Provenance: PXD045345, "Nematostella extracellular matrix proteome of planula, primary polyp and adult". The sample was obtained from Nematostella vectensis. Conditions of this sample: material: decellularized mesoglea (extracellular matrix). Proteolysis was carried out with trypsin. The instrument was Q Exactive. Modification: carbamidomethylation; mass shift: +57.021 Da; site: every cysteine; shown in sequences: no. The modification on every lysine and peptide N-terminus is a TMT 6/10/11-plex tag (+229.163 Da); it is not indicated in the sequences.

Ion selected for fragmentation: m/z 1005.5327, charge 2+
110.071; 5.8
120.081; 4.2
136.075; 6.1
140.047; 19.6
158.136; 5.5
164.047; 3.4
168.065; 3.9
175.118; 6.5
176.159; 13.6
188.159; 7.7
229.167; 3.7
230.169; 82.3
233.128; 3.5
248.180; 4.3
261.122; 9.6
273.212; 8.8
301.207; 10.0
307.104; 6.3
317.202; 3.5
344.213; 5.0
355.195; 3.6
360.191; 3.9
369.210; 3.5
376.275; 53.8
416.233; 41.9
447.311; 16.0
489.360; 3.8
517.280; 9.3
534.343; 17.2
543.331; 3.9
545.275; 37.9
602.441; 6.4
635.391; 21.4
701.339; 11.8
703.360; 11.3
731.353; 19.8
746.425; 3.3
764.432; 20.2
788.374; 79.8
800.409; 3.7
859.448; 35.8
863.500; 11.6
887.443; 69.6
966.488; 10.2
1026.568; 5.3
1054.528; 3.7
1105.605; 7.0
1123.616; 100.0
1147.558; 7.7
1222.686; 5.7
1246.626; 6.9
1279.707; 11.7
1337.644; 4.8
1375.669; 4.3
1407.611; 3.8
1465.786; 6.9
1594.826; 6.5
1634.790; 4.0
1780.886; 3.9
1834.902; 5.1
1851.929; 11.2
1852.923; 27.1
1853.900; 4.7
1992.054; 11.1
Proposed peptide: ADEWGVPYVETSAK
Probability correct: 99%
Modifications: only the fixed ones
Elemental formula: C86[13C]8H142N18[15N]2O28
Calculated monoisotopic mass: 2009.0512 Da
Matched intensity: 79%
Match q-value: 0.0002
Organism: Nematostella vectensis
Measured neutral mass: 2009.051 Da
Stretches of unproven order: none
Fragment annotation: 136.075: imm Y; 230.169: cleaved tag; 233.128: int. PY-CO; 261.122: int. PY; 273.212: a1; 301.207: b1; 360.191: int. VPY; 376.275: y1; 416.233: b2; 447.311: y2; 517.280: a3; 534.343: y3; 545.275: b3; 635.391: y4; 703.360: a4; 731.353: b4; 746.425: y5-H2O; 764.432: y5; 788.374: b5; 859.448: a6; 863.500: y6; 887.443: b6; 966.488: b7-H2O; 1026.568: y7; 1105.605: y8-H2O; 1123.616: y8; 1147.558: b8; 1222.686: y9; 1246.626: b9; 1279.707: y10; 1375.669: b10; 1465.786: y11; 1594.826: y12; 1634.790: b13